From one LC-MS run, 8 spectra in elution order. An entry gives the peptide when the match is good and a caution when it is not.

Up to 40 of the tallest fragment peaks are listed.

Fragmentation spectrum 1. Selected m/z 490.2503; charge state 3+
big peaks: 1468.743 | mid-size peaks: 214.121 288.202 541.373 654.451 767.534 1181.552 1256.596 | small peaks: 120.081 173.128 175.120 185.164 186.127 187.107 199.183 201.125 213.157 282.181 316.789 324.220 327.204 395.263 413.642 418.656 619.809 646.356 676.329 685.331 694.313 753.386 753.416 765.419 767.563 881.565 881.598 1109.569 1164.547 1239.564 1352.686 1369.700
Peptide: unidentified

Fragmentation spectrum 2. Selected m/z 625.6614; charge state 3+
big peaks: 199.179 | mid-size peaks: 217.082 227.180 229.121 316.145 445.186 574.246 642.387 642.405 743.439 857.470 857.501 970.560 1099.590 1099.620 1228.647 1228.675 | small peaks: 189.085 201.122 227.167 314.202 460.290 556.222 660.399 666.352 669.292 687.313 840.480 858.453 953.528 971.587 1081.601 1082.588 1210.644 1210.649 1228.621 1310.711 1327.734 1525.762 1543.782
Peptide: LLSEVEELNM(+57.02)SLTALR 35%
Peak assignments: 199.179 [a2]; 227.180 [b2]; 314.202 [b3]; 460.290 [y4]; 642.387 [y6-H2O]; 660.399 [y6]; 1543.782 [y13-H2O]

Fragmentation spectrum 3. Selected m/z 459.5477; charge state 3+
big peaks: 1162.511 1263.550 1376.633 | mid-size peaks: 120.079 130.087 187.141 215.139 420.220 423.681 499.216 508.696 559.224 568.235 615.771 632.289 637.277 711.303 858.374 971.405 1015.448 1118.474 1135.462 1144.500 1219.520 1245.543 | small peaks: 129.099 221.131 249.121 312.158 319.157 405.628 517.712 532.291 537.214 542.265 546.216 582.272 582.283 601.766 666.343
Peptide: ITFPVDFVTGDK + a calcium ion in place of two protons (+37.947 Da) (site open) 90%
Peak assignments: 120.079 [Imm-F]; 130.087 [y1-NH3]; 187.141 [a2]; 215.139 [b2]; 319.157 [y3]; 499.216 [y9-H2O 2+]; 632.289 [y11 2+]; 666.343 [y6]; 711.303 [b6]; 858.374 [b7]; 1015.448 [y9]; 1144.500 [y10-H2O]; 1162.511 [y10]; 1245.543 [y11-H2O]; 1263.550 [y11]; 1376.633 [parent]

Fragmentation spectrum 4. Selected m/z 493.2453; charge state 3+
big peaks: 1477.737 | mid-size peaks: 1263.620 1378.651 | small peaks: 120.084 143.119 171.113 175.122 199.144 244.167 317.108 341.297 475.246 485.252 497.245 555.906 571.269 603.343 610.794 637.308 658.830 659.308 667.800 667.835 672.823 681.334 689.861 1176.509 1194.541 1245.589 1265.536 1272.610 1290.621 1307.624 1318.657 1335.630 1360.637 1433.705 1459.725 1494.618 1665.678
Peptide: VALTGLTVAEYFR + a calcium ion in place of two protons (+37.947 Da) (site open) 35%
Peak assignments: 120.084 [Imm-F]; 143.119 [a2]; 171.113 [b2]; 175.122 [y1]; 485.252 [y3]; 681.334 [y12-NH3 2+]; 1194.541 [y10]; 1290.621 [y11-NH3]; 1307.624 [y11]; 1360.637 [y12-H2O]; 1378.651 [y12]; 1477.737 [parent]

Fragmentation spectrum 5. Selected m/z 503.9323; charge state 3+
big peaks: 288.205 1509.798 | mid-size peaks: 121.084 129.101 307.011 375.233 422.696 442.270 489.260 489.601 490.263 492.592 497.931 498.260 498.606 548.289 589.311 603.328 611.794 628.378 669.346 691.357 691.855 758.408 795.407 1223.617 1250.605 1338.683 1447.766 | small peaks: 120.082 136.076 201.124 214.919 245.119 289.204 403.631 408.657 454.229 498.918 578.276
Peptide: KNIDLTAIISDLR plus a calcium ion in place of two protons (+37.947 Da), site not determined 35%
Peak assignments: 288.205 [y2]; 454.229 [b8 2+]; 490.263 [y4]; 497.931 [parent-H2O 3+]; 498.260 [parent-NH3 3+]; 611.794 [b11 2+]; 691.357 [y12 2+]; 1509.798 [parent]

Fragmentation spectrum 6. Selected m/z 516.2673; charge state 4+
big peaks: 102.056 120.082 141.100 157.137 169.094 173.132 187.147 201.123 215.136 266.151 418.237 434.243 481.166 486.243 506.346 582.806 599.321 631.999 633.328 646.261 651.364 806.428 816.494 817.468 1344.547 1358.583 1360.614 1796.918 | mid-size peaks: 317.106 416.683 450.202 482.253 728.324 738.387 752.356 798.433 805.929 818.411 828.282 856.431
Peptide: unassigned

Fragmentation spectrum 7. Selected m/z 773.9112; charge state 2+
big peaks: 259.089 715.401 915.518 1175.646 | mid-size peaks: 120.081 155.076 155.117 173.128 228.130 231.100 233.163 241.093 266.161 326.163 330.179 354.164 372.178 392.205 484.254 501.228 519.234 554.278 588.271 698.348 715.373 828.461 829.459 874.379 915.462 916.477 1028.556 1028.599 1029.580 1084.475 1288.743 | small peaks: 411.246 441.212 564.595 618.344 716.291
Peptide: EELFLSIPC(+57.02)VLGR(+14.02) 85%
Peak assignments: 120.081 [Imm-F]; 231.100 [a2]; 259.089 [b2]; 354.164 [b3-H2O]; 372.178 [b3]; 501.228 [b4-H2O]; 618.344 [y5]; 715.401 [y6]; 828.461 [y7]; 915.518 [y8]; 1028.599 [y9]; 1175.646 [y10]; 1288.743 [y11]

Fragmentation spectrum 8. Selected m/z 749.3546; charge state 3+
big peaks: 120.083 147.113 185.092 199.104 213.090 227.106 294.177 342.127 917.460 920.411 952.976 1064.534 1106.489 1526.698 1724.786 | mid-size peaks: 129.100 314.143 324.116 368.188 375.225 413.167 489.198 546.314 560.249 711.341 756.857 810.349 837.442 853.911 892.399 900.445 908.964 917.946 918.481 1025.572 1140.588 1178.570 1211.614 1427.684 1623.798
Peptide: none found

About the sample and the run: Organisms in this study: Pan troglodytes and Pongo pygmaeus. Conditions of this sample: material: sperm cells. Enzymatic digestion was performed using trypsin. Data were collected on Orbitrap Fusion.